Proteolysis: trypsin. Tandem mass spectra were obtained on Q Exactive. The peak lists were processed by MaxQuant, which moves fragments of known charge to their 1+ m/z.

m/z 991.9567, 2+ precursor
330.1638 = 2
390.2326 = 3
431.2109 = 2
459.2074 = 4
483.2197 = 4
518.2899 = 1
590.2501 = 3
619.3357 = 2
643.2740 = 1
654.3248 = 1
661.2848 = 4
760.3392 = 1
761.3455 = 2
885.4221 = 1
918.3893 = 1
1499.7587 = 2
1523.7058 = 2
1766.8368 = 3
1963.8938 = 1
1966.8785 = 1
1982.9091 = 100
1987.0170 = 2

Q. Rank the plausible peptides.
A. SELEMAQEDLSMTQKDK
Match probability: 0.99

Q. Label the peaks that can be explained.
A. 390.2326: y3 +KDK | 518.2899: y4 +Q | 619.3357: y5 +T | 1766.8368: y15 | 330.1638: b3 +SEL | 459.2074: b4 +E | 590.2501: b5 +M | 661.2848: b6 +A | 918.3893: b8 +QE | 643.2740: b6-H2O | 431.2109: a4 | 1982.9091: prec